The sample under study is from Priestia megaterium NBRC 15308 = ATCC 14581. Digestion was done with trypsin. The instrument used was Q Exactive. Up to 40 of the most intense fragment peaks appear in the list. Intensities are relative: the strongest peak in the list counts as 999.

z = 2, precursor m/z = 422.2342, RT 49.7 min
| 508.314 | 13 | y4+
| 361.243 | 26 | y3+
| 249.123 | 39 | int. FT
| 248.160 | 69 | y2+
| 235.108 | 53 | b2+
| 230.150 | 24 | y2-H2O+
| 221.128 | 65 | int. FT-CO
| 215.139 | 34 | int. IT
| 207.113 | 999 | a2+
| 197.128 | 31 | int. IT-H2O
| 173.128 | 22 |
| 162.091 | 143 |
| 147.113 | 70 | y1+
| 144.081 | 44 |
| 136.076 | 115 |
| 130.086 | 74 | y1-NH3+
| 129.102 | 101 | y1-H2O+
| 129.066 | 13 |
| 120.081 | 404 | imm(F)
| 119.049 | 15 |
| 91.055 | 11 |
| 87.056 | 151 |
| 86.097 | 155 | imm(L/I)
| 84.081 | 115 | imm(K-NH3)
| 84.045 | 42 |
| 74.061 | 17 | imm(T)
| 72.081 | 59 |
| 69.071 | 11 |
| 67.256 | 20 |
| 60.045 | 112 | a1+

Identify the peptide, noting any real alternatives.
SFTFITK
P(correct): 0.99
Runners-up: none found

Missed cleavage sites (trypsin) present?
No, none.

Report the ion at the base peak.
m/z 207.113 = a2+; the first 2 residues (SF), charge 1+, minus CO.

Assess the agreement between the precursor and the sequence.
The error is 0.0 ppm, given a calculated m/z of 422.2342.

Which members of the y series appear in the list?
y1, y2, y3 and y4.